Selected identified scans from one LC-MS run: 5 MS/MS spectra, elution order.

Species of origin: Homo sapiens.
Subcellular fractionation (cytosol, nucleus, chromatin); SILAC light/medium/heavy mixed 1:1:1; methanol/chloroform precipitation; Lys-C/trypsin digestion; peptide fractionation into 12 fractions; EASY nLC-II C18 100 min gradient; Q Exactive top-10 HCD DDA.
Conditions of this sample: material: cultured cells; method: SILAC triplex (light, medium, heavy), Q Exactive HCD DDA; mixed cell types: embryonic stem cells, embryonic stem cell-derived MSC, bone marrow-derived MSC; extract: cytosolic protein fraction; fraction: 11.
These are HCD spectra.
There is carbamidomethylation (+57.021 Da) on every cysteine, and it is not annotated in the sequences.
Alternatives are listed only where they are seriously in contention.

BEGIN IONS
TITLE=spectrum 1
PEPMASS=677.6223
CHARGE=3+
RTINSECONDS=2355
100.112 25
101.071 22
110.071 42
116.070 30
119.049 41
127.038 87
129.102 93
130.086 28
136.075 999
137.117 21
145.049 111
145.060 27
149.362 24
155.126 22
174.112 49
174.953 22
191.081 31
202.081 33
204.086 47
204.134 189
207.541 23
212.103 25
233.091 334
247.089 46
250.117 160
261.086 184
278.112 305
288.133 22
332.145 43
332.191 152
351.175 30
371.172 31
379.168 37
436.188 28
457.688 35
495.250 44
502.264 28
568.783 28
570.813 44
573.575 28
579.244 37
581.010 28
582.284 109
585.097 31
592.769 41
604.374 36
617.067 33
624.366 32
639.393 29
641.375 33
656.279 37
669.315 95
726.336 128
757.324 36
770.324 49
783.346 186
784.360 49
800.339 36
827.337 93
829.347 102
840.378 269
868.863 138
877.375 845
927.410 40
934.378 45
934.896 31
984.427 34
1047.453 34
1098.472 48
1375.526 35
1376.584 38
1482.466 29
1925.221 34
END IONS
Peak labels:
y(2): 204.134
y(3): 332.191
y(4): 495.250
y(5): 582.284
y(6): 669.315
y(7): 726.336
y(9): 840.378
y(10): 927.410
y(11): 984.427
y(13): 1098.472
y(18)(2+): 800.339
y(20)(2+): 877.375
b(2): 278.112
b(6): 656.279
b(8): 770.324
y(1)-18: 129.102
y(1)-17: 130.086
y(20)-17(2+): 868.863
b(2)-17: 261.086
a(2): 250.117
int GS: 145.060
int GGS: 202.081
int NP: 212.103
int PGSH: 379.168
int PGSHG: 436.188
imm. Q: 101.071
imm. H: 110.071
imm. Y: 136.075
Best match: YNPGSHGGYGGGSGGGSSYQGK
Est. probability: 99%
Alternative assignments: none close

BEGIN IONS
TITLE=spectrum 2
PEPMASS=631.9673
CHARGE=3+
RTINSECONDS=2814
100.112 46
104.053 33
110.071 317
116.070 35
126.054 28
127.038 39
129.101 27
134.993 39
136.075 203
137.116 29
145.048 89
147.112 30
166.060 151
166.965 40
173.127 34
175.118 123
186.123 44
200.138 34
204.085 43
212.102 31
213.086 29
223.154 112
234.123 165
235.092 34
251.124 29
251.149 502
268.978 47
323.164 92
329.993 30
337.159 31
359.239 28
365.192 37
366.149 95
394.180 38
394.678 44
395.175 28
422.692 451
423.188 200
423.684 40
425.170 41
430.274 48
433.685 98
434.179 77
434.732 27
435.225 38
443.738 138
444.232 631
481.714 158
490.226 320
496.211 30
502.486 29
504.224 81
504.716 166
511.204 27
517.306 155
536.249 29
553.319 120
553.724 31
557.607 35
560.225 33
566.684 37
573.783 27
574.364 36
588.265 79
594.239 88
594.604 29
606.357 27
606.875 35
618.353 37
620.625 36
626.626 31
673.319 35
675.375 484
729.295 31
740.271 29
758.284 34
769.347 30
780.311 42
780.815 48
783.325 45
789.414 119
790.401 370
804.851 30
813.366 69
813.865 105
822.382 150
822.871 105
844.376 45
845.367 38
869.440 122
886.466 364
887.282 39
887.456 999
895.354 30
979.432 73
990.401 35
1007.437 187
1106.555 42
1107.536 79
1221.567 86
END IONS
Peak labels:
y(1): 175.118
y(3): 359.239
y(4): 430.274
y(5): 517.306
y(6): 618.353
y(7): 675.375
y(8): 790.401
y(9): 887.456
y(9)(2+): 444.232
y(11): 1107.536
y(12): 1221.567
y(16)(2+): 822.382
b(2): 251.149
b(3): 365.192
b(5): 536.249
b(6): 673.319
b(6)(2+): 337.159
b(7)(2+): 394.180
b(8): 844.376
b(8)(2+): 422.692
b(9): 1007.437
b(9)(2+): 504.224
y(9)-18: 869.440
y(9)-18(2+): 435.225
y(16)-18(2+): 813.366
y(16)-17(2+): 813.865
b(7)-18: 769.347
b(9)-17: 990.401
a(2): 223.154
int PN[Deamidated]: 213.086
int HNN: 366.149
imm. H: 110.071
imm. Y: 136.075
Best match: LHNNGHNGYPN[Deamidated]GTSAALR
Est. probability: 99%
Alternative assignments: none close

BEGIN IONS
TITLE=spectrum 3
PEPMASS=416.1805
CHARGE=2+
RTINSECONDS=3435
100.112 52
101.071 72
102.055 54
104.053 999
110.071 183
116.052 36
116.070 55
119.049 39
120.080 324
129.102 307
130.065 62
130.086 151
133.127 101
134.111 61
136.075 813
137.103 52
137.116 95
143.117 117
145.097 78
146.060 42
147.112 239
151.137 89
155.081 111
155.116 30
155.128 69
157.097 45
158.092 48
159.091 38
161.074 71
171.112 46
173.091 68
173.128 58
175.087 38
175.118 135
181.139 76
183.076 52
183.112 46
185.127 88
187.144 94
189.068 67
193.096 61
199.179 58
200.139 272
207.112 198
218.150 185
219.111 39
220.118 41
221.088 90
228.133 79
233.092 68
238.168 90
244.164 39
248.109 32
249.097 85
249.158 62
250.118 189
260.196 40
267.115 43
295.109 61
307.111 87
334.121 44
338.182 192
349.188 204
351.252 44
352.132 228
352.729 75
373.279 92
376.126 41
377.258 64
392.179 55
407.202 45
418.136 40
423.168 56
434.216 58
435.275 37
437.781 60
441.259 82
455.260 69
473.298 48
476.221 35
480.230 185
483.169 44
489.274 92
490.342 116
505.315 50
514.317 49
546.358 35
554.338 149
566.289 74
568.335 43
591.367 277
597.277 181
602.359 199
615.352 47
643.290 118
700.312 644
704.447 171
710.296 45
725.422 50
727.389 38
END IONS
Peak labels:
y(1): 147.112
y(2): 218.150
y(3): 349.188
y(4): 480.230
y(5): 643.290
y(6): 700.312
b(2): 189.068
b(3): 352.132
b(4): 483.169
y(1)-18: 129.102
y(1)-17: 130.086
y(2)-18: 200.139
b(3)-18: 334.121
a(2): 161.074
imm. M: 104.053
imm. Y: 136.075
Best match: MGYMMAK
Est. probability: 99%
Alternative assignments: none close

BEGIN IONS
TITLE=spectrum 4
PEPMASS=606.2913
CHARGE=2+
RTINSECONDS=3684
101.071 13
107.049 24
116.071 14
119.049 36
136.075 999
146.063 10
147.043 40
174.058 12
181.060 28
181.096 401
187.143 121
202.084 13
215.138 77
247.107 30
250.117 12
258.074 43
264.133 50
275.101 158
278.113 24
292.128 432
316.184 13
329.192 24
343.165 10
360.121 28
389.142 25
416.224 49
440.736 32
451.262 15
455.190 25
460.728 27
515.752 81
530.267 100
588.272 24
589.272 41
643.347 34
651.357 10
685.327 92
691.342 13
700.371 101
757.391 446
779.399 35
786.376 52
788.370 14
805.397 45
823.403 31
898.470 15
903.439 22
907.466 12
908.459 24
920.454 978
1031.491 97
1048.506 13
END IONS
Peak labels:
y(1): 116.071
y(3): 329.192
y(4): 416.224
y(5): 530.267
y(6): 643.347
y(7): 700.371
y(8): 757.391
y(9): 920.454
y(9)(2+): 460.728
y(10): 1048.506
b(2): 292.128
b(3): 455.190
y(10)-17: 1031.491
y(10)-18(2+): 515.752
b(2)-17: 275.101
a(2): 264.133
int YGG: 278.113
imm. Q: 101.071
imm. Y: 136.075
Best match: YQYGGLNSGRP
Est. probability: 99%
Alternative assignments: none close

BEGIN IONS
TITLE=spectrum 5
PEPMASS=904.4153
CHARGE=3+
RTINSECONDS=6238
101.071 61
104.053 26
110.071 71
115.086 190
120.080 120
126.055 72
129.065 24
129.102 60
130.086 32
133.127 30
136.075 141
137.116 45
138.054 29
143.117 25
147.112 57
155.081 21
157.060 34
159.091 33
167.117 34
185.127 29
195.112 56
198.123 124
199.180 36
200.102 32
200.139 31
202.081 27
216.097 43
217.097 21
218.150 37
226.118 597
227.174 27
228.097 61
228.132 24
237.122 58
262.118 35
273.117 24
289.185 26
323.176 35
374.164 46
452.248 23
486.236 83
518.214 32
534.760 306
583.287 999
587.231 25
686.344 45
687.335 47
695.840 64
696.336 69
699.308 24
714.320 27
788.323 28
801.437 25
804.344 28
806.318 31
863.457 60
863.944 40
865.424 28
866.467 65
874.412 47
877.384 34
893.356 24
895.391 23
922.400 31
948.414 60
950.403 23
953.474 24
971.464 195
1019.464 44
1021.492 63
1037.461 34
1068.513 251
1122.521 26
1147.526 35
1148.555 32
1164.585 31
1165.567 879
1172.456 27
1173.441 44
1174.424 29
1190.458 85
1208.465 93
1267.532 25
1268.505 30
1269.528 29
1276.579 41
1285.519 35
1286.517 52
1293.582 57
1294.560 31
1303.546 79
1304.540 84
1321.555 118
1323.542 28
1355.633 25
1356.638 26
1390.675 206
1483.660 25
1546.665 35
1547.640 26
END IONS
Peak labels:
y(1): 147.112
y(2): 218.150
y(3): 289.185
y(4): 452.248
y(6): 686.344
y(8): 874.412
y(9): 971.464
y(9)(2+): 486.236
y(10): 1068.513
y(10)(2+): 534.760
y(11): 1165.567
y(11)(2+): 583.287
y(13): 1390.675
y(13)(2+): 695.840
b(4): 374.164
b(6): 518.214
b(9): 806.318
b(10): 893.356
b(15): 1208.465
b(16): 1321.555
b(18): 1546.665
y(1)-18: 129.102
y(1)-17: 130.086
y(2)-18: 200.139
y(11)-17: 1148.555
y(12)-17: 1276.579
y(13)-17(2+): 687.335
b(2)-18: 157.060
b(3)-18: 228.097
b(7)-18: 587.231
b(9)-18: 788.323
b(15)-18: 1190.458
b(16)-18: 1303.546
b(16)-17: 1304.540
int PG: 155.081
int PP-28: 167.117
int PP: 195.112
int PQ-28: 198.123
int AQ: 200.102
int SN: 202.081
int PQ: 226.118
int QGS: 273.117
imm. Q: 101.071
imm. M: 104.053
imm. F: 120.080
imm. Y: 136.075
y(13)(2+) 13C: 696.336
Best match: SSAQGSSSNSGGGSGIPQPPPGMSFYAAK
Est. probability: 99%
Alternative assignments: none close